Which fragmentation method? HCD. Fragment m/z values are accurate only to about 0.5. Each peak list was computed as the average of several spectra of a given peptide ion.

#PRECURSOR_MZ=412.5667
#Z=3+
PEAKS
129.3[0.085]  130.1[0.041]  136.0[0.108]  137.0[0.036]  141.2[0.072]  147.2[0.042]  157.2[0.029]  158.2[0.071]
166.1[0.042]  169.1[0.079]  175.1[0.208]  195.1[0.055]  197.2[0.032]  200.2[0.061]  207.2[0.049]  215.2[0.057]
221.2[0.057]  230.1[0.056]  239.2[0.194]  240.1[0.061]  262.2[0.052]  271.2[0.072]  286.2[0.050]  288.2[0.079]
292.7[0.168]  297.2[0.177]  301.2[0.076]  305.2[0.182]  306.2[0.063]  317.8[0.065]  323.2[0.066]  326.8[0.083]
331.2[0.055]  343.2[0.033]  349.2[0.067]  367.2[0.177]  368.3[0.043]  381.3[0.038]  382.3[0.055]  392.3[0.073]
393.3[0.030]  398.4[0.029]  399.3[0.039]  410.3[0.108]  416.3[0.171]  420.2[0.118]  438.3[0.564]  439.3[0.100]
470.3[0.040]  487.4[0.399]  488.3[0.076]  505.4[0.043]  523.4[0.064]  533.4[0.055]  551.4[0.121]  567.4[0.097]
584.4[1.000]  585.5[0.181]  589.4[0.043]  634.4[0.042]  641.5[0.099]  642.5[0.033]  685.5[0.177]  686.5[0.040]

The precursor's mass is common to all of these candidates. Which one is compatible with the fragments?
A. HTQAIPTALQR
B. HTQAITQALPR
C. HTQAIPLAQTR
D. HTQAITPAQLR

Candidate D. Ion matches (b and y): 11 for A, 12 for B, 10 for C and 15 for D.

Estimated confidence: 99%
Labelled peaks: 175.1 y_1+; 288.2 y_2+; 416.3 y_3+; 487.4 y_4+; 584.4 y_5+; 292.7 y_5++; 685.5 y_6+; 343.2 y_6++; 239.2 b_2+; 367.2 b_3+; 438.3 b_4+; 551.4 b_5+; 326.8 b_6++; 157.2 y_1-H2O+; 158.2 y_1-NH3+; 271.2 y_2-NH3+; 470.3 y_4-NH3+; 567.4 y_5-NH3+; 221.2 b_2-H2O+; 349.2 b_3-H2O+; 420.2 b_4-H2O+; 634.4 b_6-H2O+; 410.3 a_4+; 368.3 b_3+ 13C; 439.3 b_4+ 13C; 488.3 y_4+ 13C; 585.5 y_5+ 13C; 686.5 y_6+ 13C